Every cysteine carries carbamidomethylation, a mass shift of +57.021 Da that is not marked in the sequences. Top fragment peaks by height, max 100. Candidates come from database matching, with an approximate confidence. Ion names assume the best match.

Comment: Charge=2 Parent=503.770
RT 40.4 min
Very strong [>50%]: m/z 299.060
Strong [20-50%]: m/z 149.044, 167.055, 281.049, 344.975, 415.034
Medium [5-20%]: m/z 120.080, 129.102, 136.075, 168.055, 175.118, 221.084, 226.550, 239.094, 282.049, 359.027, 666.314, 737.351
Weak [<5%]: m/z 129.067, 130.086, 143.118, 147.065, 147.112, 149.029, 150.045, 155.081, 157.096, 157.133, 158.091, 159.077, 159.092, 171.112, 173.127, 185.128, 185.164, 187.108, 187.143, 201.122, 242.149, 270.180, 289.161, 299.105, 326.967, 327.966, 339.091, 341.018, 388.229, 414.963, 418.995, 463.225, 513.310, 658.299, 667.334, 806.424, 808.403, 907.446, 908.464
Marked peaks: 175.118 is y1 +R | 289.161 is y3 +GG | 388.229 is y4 +V | 666.314 is y6 +YD | 737.351 is y7 +A | 157.096 is b2 +VG | 270.180 is b3 +L | 158.091 is y1-NH3 | 129.102 is a2 | 136.075 is Imm-Y
Best match: VGLAYDVGGR
ID confidence: 90%
Chemical formula: C44H71N13O14
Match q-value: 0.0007
Order not fixed by the main ion series: V1-G2, Y5-D6

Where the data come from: Proteins were subjected to digestion with trypsin. Mass spectrometer: Orbitrap Exploris 480. Fragmentation method: HCD.